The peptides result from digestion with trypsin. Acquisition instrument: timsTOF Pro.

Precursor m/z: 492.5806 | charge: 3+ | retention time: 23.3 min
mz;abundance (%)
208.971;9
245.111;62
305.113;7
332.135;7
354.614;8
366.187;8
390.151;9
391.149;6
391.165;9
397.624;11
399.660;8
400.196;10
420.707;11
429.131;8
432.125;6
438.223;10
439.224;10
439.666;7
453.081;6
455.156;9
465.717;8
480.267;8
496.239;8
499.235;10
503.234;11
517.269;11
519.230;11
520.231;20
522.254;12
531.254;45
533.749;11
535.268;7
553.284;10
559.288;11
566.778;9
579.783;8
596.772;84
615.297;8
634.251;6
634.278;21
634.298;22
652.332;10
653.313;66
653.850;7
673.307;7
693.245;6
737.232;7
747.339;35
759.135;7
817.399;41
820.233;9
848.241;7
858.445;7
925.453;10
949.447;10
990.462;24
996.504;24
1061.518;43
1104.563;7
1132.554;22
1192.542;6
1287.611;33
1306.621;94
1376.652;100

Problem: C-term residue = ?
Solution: Glutamate, written E.

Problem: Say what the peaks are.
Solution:
| m/z | ion |
|---|---|
| 245.11 | y2 |
| 390.15 | int. DHH |
| 438.22 | y7^2 |
| 503.23 | int. LDHH |
| 519.23 | y4 |
| 522.25 | y9-18^2 |
| 531.25 | y9^2 |
| 596.77 | y10^2 |
| 634.25 | y5 |
| 653.31 | y11^2 |
| 747.34 | y6 |
| 990.46 | y8 |
| 1061.52 | y9 |
| 1192.54 | y10 |
| 1287.61 | y11-18 |
| 1376.65 | y12 |

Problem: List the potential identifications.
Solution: VALMADKLDHHPE
Certainty: 99%

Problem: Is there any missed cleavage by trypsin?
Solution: The enzyme failed to cut after K7, giving a count of 1.

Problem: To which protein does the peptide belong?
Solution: Putative pterin-4-alpha-carbinolamine dehydratase (CCNA_00245, B8GYB5), residues 47 to 59.

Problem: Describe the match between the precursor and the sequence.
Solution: Theoretical m/z 492.5819; mass error -2.6 ppm.

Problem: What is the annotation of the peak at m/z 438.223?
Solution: mz=438.223; ion=y7^2; description=the last 7 residues (KLDHHPE), charge 2+